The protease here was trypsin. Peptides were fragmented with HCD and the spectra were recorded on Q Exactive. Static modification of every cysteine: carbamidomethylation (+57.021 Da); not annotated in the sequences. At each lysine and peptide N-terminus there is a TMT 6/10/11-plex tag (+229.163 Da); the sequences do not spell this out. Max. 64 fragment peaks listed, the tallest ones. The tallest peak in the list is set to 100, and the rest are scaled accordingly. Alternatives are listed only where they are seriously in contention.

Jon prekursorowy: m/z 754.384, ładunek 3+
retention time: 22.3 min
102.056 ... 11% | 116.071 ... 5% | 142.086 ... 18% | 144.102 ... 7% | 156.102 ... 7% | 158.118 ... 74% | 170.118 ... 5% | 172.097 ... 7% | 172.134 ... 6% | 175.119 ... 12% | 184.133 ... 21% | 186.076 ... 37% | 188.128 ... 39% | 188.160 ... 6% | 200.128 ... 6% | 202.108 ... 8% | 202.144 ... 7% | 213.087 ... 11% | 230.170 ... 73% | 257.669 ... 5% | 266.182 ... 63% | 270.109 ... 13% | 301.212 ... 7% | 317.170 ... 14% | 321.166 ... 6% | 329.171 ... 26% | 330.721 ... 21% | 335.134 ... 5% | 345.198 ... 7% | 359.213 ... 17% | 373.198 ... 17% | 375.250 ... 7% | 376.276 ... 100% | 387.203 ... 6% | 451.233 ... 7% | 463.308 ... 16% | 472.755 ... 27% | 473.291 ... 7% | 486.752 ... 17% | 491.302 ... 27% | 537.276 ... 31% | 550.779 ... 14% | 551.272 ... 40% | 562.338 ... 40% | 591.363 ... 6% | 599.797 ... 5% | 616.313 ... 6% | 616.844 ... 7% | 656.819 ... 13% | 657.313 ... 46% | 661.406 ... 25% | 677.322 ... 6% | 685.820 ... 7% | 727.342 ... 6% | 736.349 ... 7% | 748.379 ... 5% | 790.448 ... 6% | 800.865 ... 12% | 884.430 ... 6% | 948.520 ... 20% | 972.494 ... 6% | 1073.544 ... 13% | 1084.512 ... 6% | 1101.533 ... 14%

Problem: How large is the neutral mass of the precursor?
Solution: 2260.130 Da, calculated as (m/z − 1.00728) × 3.

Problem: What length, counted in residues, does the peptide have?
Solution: 16 residues in total.

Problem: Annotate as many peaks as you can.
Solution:
immonium E	102.056
cleaved tag	230.170
int(PDG)	270.109
b1	359.213
y1	376.276
b4(2+)	387.203
b5(2+)	451.233
y2-H2O	473.291
b6(2+)	486.752
y2	491.302
b7(2+)	551.272
y3	562.338
b8(2+)	599.797
b9(2+)	657.313
y4	661.406
b10(2+)	685.820
b11-H2O(2+)	727.342
b11(2+)	736.349
p-H2O(3+)	748.379
y5	790.448
b12(2+)	800.865
b5-NH3	884.430
y7	948.520
b6	972.494
a7	1073.544
b7-NH3	1084.512
b7	1101.533

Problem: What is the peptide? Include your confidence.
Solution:
1. Q[Deamidated]REEQAEPDGTEVADK - 98%